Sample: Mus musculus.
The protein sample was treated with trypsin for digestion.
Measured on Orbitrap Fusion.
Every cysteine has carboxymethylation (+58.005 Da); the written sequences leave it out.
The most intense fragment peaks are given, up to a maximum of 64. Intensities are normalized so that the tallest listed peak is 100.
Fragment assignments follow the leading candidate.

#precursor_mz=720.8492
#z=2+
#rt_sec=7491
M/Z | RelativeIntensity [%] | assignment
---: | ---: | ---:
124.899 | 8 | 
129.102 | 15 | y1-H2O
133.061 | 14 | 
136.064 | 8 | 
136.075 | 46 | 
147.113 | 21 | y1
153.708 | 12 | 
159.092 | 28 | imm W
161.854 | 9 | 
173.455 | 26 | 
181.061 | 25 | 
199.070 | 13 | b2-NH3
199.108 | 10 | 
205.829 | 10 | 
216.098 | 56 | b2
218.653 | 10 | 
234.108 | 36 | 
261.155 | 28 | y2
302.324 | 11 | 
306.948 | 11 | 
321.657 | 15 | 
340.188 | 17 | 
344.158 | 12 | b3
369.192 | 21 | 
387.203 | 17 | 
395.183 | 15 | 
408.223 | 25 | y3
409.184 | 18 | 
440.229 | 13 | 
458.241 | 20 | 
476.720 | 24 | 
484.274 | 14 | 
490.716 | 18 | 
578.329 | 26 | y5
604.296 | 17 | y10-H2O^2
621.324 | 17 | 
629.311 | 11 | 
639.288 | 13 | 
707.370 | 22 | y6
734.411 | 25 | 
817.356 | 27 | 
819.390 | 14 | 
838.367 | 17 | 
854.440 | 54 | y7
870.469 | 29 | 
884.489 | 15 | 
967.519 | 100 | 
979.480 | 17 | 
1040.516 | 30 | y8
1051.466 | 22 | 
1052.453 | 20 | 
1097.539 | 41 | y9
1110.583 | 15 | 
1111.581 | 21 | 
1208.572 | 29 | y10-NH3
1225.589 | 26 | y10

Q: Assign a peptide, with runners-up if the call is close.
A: SQQGWFEGLFNK
Reliability: 99%